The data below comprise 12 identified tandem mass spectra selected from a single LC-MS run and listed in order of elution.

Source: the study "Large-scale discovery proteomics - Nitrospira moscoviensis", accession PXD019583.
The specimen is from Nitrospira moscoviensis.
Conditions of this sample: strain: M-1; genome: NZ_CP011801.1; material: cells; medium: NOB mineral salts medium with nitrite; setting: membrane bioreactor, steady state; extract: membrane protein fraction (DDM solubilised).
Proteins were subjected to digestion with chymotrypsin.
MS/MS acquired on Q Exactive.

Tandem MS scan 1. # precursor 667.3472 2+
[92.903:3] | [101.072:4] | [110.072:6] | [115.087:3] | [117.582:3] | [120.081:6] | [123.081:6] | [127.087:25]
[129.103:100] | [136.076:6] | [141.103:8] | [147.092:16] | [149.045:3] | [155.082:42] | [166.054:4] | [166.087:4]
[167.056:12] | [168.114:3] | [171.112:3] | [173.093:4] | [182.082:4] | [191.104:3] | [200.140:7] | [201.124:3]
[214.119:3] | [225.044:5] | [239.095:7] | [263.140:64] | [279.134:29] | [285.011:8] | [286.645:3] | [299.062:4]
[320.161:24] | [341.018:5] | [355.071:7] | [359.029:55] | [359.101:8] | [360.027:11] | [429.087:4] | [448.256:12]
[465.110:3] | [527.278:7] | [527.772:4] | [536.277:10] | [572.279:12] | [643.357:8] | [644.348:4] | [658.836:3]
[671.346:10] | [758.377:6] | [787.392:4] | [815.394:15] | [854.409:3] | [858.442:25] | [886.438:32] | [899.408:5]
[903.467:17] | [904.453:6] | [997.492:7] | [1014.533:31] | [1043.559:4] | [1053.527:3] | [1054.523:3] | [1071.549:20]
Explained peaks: y2 263.14 | b9 886.44 | b10 1014.53 | a9 858.44 | y3 320.16 | b11 1071.55 | b8 815.39 | b5 572.28 | y4 448.26 | b11++ 536.28 | b6 671.35 | a6 643.36 | b11-H2O++ 527.28 | b7 758.38 | imm. F 120.08 | imm. Q 101.07 | a11 1043.56 | y1 166.09 | b11-NH3++ 527.77 | b11-NH3 1054.52 | prec-NH3++ 658.84
Plausible peptides:
- RESAQVSGAKGPF	high, 99%
PTMs: none; Error: +0.9 ppm; Residues the ladder does not order: R1-Q5

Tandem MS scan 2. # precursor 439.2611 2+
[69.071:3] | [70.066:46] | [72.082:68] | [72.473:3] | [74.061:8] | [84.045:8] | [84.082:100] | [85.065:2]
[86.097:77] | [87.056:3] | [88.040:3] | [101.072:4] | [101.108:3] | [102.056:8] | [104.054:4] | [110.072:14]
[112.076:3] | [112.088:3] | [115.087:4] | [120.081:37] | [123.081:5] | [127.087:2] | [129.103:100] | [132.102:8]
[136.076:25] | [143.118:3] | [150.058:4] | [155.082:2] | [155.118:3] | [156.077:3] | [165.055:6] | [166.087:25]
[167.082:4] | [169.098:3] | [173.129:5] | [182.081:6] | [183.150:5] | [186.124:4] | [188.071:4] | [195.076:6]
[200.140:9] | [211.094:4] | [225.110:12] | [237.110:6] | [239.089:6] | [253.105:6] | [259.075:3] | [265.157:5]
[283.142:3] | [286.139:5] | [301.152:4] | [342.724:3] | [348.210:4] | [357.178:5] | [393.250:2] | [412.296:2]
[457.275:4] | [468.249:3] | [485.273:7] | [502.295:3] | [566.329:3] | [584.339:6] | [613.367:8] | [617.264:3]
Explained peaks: imm. K-NH3 84.08 | imm. L/I 86.10 | imm. V 72.08 | imm. F 120.08 | y1 166.09 | b6 613.37 | b5 485.27 | int GDLA 357.18 | y2 265.16 | int GDL 286.14 | b7-NH3++ 348.21 | b3 301.15 | b2 186.12 | a5 457.28 | b2-NH3 169.10 | a1 101.11 | b3-H2O 283.14 | b5-NH3 468.25 | imm. D 88.04 | int LAKV 412.30 | y3 393.25
Plausible peptides:
- KGDLAKVF	high, 99%
PTMs: none; Error: +0.8 ppm; Residues the ladder does not order: K1-G2, L4-A5

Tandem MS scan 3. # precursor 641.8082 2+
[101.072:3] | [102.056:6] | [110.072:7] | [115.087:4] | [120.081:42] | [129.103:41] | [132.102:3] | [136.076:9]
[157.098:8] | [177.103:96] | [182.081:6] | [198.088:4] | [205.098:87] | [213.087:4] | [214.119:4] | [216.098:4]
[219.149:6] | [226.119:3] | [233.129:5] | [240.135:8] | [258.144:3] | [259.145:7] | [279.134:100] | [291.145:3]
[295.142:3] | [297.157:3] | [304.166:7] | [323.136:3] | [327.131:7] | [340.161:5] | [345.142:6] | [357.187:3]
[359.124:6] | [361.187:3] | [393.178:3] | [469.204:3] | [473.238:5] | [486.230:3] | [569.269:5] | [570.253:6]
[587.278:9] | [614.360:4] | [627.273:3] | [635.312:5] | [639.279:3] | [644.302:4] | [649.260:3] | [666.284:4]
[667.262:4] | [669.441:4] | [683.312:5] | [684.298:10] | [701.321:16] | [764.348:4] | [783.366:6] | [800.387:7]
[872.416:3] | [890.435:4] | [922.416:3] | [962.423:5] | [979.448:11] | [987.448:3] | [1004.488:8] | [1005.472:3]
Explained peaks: y2 279.13 | a2 177.10 | b2 205.10 | imm. F 120.08 | int VG-CO 129.10 | y9 979.45 | imm. Y 136.08 | b10 1004.49 | int VG 157.10 | int EK-H2O 240.14 | b3 304.17 | y1 182.08 | imm. E 102.06 | int GGTE 345.14 | int TEKN 473.24 | y9-NH3 962.42 | y5 635.31 | int VGG 214.12 | int GGT 216.10 | int GGT-H2O 198.09 | y6 764.35 | b9 890.44 | y3 393.18 | int KNN 357.19 | b10-NH3 987.45 | y8 922.42 | int EKNN 486.23 | b9-H2O 872.42 | b4 361.19 | int EK 258.14
Plausible peptides:
- GFVGGTEKNNPY	high, 99%
PTMs: none; Error: +2.2 ppm; Residues the ladder does not order: G1-F2, G5-T6, K8-N9

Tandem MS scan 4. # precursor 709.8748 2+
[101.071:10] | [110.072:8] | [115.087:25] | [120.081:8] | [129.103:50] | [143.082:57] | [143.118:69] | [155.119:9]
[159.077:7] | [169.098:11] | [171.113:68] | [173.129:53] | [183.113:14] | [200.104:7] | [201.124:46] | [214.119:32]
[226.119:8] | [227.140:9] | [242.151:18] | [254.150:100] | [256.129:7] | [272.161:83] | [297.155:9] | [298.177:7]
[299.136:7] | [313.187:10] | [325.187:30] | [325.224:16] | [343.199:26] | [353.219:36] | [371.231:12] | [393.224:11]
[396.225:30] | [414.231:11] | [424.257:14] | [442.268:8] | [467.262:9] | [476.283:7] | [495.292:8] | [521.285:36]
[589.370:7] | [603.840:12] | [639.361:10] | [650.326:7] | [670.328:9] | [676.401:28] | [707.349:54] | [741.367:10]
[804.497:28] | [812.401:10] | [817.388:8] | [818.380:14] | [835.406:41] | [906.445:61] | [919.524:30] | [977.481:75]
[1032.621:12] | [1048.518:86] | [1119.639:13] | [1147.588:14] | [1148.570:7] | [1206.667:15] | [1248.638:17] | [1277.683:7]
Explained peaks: b3-H2O 254.15 | y10 1048.52 | b3 272.16 | y9 977.48 | a2 143.12 | b2 171.11 | y8 906.45 | int AA 143.08 | y6 707.35 | int VT-CO 173.13 | int VT 201.12 | y7 835.41 | y4 521.29 | b4-H2O 353.22 | int AAA 214.12 | int TVAA 343.20 | int AA-CO 115.09 | int VAA 242.15 | y12 1248.64 | int VT-H2O 183.11 | b5-H2O 424.26 | y7-NH3 818.38 | y11 1147.59 | b4 371.23 | y3 393.22 | imm. Q 101.07 | int VAAA 313.19 | b5 442.27 | imm. F 120.08 | b6-H2O 495.29 | int AQ 200.10 | y5 650.33
Plausible peptides:
- AVTVAAAQGEQRAF	high, 99%
PTMs: none; Error: +2.6 ppm; Residues the ladder does not order: A1-V2, R12-F14

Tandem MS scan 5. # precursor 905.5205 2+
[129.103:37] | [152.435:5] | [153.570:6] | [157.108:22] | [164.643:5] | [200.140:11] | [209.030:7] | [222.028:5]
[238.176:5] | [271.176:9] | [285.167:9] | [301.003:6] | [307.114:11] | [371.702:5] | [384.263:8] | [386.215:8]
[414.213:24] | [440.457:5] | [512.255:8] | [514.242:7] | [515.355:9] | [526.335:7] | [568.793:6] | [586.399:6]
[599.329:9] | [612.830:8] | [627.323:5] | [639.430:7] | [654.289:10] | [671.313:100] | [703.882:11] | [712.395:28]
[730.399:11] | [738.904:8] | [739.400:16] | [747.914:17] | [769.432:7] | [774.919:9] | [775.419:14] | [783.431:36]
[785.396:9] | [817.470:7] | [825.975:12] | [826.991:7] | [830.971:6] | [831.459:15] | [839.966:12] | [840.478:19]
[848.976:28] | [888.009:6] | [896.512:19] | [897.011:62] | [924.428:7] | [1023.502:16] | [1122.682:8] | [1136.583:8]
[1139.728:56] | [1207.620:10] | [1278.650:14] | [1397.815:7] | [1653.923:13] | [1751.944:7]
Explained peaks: b6 671.31 | prec-NH3++ 897.01 | y11 1139.73 | b15++ 783.43 | b13++ 712.40 | b3 414.21 | prec-H2O++ 896.51 | b14++ 747.91 | b14-NH3++ 739.40 | b9-NH3 1023.50 | b16-NH3++ 831.46 | b15-NH3++ isotope 775.42 | b12-NH3 1278.65 | y16 1653.92 | b16++ 839.97 | int AK 200.14 | b13-NH3++ 703.88 | b6-NH3 654.29 | b11-NH3 1207.62 | b2 285.17 | b15-NH3++ 774.92 | y5 515.36 | int AAK 271.18 | b11++ 612.83 | a3 386.22 | b9-NH3++ 512.26 | b14-H2O++ 738.90 | int IAAK 384.26 | b10-NH3 1136.58 | b8-NH3 924.43 | y6 586.40 | b16-H2O++ 830.97 | b10-NH3++ 568.79
Plausible peptides:
- RQEAADRNVIAAKAALL	high, 99%
PTMs: none; Error: +2.4 ppm; Residues the ladder does not order: A4-D6, R7-A11

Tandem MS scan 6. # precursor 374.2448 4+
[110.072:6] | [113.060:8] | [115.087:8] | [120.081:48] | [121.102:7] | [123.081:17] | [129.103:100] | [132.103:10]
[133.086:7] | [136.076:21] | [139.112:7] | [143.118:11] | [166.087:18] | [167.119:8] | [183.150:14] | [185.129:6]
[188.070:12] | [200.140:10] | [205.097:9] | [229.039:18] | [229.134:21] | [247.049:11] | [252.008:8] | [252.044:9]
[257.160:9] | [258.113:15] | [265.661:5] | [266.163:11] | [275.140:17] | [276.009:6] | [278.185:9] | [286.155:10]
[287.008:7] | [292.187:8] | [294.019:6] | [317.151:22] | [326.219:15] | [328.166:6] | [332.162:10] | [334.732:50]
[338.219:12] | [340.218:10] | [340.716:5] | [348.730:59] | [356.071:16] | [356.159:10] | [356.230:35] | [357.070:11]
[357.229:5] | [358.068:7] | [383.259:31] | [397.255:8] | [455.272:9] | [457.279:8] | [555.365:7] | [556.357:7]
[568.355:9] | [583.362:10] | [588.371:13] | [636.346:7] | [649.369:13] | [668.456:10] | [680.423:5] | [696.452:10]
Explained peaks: b6++ 348.73 | y6 588.37 | y1 132.10 | b5 583.36 | b6-NH3++ 340.22 | a6 668.46 | b6 696.45 | b5++ 292.19 | b7++ 397.26
Plausible peptides:
- KLRQGLPIGAKVTL	fairly high, 90%
PTMs: none; Error: +3.2 ppm; Residues the ladder does not order: K1-G5, G9-T13

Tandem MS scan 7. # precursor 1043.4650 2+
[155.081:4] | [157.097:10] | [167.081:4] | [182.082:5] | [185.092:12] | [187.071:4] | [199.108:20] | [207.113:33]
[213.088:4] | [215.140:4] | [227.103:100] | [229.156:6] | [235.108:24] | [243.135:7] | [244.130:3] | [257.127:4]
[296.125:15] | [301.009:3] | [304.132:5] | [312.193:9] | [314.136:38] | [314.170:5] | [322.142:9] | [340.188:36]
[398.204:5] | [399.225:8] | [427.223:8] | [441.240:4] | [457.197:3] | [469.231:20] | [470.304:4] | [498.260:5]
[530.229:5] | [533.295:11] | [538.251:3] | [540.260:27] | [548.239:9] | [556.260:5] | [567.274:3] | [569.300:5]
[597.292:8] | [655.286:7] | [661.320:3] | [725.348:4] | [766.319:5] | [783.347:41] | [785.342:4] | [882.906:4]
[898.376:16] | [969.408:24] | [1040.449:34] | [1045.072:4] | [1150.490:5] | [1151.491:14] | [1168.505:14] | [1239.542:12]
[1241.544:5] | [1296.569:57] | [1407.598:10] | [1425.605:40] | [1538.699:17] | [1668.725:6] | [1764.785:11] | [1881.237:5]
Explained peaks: int PE 227.10 | y12 1296.57 | y6 783.35 | y13 1425.61 | int SPE 314.14 | int PEI 340.19 | y9 1040.45 | a2 207.11 | y4 540.26 | y8 969.41 | b2 235.11 | int PE-CO 199.11 | int PEIE 469.23 | y14 1538.70 | y7 898.38 | int SPE-H2O 296.13 | y10 1168.51 | y10-NH3 1151.49 | y11 1239.54 | int SP 185.09 | y16 1764.79 | int SP-CO 157.10 | y13-H2O 1407.60 | b3 322.14 | b5 548.24 | int PEIEGA 597.29 | int EI 243.14 | y5 655.29 | y6-NH3 766.32 | b3-H2O 304.13 | y10-H2O 1150.49 | y1 182.08 | b5-H2O 530.23 | int GAQ 257.13 | int EG 187.07 | int SP-H2O 167.08 | y16++ 882.91 | int EI-CO 215.14 | b6 661.32
Plausible peptides:
- AYSPEIEGAQAADQDRMAY	high, 99%
PTMs: none; Error: +2.2 ppm; Residues the ladder does not order: A1-Y2, P4-E5, R16-A18

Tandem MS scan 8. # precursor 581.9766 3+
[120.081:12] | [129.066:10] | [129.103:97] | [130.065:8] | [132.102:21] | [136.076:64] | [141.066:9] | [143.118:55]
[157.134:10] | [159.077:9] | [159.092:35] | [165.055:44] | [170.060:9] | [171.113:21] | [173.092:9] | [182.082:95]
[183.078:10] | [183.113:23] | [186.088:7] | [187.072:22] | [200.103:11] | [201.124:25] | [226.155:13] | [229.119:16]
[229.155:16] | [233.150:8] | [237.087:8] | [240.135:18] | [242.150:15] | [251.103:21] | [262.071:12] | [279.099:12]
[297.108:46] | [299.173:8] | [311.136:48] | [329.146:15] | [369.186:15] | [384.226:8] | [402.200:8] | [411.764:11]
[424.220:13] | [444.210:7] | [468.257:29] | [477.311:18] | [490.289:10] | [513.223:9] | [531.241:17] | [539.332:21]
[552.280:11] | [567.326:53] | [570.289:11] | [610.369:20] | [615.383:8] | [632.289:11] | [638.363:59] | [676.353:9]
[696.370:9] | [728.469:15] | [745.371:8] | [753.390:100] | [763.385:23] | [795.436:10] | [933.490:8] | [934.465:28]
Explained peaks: b3-H2O 311.14 | y7 763.39 | y1 132.10 | b3 329.15 | b4-H2O 424.22 | b6 570.29 | b6-H2O 552.28 | y4 490.29 | b2-H2O 183.08 | y6 676.35 | a2 173.09 | y7-H2O 745.37 | y2 233.15 | y9 933.49
Plausible peptides:
- EAQLAGLQGISGEKETL	fairly high, 90%
PTMs: none; Error: +1.7 ppm; Residues the ladder does not order: E1-Q3, L4-G6, L7-Q8, G9-I10, G12-E13, K14-E15

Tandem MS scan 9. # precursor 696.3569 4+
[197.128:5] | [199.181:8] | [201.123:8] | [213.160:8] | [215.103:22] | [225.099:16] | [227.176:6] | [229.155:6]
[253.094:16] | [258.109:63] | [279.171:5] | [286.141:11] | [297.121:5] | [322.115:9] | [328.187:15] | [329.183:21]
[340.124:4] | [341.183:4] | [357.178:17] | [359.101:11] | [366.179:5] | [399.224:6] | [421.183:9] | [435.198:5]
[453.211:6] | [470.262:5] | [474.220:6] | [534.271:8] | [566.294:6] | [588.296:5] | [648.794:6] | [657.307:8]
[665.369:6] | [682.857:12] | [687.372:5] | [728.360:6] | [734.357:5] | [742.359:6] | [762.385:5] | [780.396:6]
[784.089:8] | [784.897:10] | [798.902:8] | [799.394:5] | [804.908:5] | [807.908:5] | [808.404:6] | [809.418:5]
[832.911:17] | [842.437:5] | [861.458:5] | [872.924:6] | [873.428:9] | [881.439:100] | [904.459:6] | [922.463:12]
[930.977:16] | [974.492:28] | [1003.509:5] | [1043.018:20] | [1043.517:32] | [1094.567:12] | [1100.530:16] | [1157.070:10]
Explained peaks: y15++ 881.44 | b3 258.11 | y18++ isotope 1043.52 | y17++ 974.49 | int DV 215.10 | a4 329.18 | y18++ 1043.02 | y14++ 832.91 | b4 357.18 | int HS 225.10 | y16++ 930.98 | int DH 253.09 | y19++ 1100.53 | int DVI 328.19 | y9 1094.57 | b9 922.46 | y11++ 682.86 | int ADV 286.14 | y20++ 1157.07 | int DHS-H2O 322.12 | y15-NH3++ isotope 873.43 | int YRDV 534.27 | int II-CO 199.18 | int VI 213.16 | int IDHS 453.21 | int ADVI 399.22 | y15-NH3++ 872.92 | y24+++ 904.46 | int II 227.18 | int VP 197.13 | int IDH 366.18 | int YRD 435.20 | y21+++ 809.42 | y2 279.17 | b5 470.26 | y22+++ 842.44 | int DHS 340.12 | int SVPG 341.18
Plausible peptides:
- AADVIIDHSVPGNENRPNYRDVALF	high, 99%
PTMs: none; Error: +5.4 ppm; Residues the ladder does not order: A2-D3, G12-E14, N15-R16, P17-A23, L24-F25

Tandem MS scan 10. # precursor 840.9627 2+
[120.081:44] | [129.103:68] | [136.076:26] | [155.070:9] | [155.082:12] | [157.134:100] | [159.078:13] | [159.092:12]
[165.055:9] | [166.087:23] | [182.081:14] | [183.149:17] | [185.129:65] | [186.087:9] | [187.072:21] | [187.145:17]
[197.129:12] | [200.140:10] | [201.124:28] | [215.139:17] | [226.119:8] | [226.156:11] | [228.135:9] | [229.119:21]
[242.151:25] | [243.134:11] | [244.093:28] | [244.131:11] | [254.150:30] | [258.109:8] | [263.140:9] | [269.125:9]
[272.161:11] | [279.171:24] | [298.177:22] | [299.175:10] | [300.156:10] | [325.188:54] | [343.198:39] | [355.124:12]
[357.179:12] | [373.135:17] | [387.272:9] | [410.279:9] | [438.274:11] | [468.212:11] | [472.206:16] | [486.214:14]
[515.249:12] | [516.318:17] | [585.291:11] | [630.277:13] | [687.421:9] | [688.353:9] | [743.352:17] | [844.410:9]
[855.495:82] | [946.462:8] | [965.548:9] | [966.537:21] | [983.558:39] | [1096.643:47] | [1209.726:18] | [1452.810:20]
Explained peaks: y7 855.50 | y9 1096.64 | y8 983.56 | a2 201.12 | int EGG 244.09 | y8-NH3 966.54 | b2 229.12 | y13 1452.81 | y10 1209.73 | y4 516.32 | int EGGE 373.14 | b5 472.21 | int GGEI 357.18 | b6 585.29 | int GEI 300.16 | y8-H2O 965.55 | y3 387.27
Plausible peptides:
- VEGGEIIQPLEERVL	high, 99%
PTMs: none; Error: +0.9 ppm; Residues the ladder does not order: V1-E2, G3-E5, P9-E11, R13-L15

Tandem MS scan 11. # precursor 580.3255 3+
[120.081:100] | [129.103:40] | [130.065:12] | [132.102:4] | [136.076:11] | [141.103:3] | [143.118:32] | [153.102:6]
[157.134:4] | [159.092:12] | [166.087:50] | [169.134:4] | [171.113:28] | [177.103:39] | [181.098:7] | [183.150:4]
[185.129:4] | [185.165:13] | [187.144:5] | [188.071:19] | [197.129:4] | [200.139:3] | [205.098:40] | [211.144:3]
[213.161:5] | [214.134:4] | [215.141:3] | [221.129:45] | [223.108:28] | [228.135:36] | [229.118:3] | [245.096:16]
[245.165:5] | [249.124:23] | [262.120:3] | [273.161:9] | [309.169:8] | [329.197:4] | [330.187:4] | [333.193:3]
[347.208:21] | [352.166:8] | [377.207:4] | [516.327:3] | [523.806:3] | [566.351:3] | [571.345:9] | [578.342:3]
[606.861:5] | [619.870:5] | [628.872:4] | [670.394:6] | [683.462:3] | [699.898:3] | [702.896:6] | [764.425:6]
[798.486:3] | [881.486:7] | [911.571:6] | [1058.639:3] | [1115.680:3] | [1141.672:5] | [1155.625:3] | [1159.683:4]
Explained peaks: imm. F 120.08 | y1 166.09 | a2 221.13 | y2-H2O 205.10 | y2 223.11 | b2 249.12 | b10-H2O++ 571.35 | b10-H2O 1141.67 | b11-H2O++ 619.87 | b11++ 628.87 | b10 1159.68 | b9 1058.64
Plausible peptides:
- TFLDKRLAITPM(+15.99)IGF	fairly high, 90%
PTMs: oxidation on M12; Error: +3.4 ppm; Residues the ladder does not order: T1-F2, L3-I9, M12-I13

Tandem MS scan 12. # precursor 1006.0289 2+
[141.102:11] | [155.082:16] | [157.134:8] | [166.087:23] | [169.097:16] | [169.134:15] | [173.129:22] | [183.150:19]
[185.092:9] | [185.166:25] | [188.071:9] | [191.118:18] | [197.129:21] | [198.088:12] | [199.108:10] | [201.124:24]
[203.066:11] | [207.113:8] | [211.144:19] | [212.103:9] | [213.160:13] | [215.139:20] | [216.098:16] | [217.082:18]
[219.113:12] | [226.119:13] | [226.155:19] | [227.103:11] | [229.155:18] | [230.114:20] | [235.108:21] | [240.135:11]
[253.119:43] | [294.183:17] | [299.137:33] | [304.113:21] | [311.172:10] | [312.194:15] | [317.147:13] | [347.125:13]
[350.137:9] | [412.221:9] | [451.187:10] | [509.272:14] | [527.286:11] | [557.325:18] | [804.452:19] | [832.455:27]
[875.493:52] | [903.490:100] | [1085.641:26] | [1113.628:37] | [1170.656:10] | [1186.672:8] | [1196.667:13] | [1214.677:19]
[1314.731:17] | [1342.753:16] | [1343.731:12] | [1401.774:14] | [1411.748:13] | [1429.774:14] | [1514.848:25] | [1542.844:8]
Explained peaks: b9 903.49 | a9 875.49 | y2 253.12 | b11 1113.63 | int TQS-H2O 299.14 | b8 832.46 | a15 1514.85 | a2 185.17 | y1 166.09 | int TDS 304.11 | y2-H2O 235.11 | b12 1214.68 | a8 804.45 | b5 557.33 | int PLT-H2O 294.18 | int PLT 312.19 | b14 1429.77 | a14 1401.77 | b14-H2O 1411.75 | b2 213.16 | int TQS 317.15 | b12-H2O 1196.67 | int PLTQS 527.29 | y4-H2O 451.19 | y3-H2O 350.14 | b15 1542.84
Plausible peptides:
- VLGMRAGFAPLTQSITDSF	fairly high, 90%
PTMs: none; Error: +9.3 ppm; Residues the ladder does not order: V1-L2, G3-R5, A6-F8, P10-L11, Q13-S14, T16-D17